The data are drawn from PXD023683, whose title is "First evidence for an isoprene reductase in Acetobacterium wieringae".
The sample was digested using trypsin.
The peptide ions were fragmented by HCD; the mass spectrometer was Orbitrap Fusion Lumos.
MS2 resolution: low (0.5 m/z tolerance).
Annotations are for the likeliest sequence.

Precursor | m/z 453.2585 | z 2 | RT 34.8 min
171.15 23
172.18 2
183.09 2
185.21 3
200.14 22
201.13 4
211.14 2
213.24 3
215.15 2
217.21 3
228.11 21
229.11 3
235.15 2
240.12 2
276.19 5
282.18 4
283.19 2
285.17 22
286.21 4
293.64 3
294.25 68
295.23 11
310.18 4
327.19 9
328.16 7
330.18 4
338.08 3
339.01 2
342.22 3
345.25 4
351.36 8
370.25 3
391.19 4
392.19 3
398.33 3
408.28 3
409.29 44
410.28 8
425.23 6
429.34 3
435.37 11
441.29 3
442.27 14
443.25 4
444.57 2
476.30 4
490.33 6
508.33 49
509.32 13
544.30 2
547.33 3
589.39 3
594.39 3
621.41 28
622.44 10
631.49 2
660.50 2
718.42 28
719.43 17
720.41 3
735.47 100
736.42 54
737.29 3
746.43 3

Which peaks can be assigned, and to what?
294.25: y2 +FK
409.29: y3 +D
508.33: y4 +V
621.41: y5 +L
735.47: y6 +N
171.15: b2 +GI
285.17: b3 +N
398.33: b4 +L
276.19: y2-18
490.33: y4-18
718.42: y6-17
594.39: b6-18
410.28: y3 isotope
509.32: y4 isotope
622.44: y5 isotope
736.42: y6 isotope

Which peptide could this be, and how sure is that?
GINLVDFK (confidence 99%)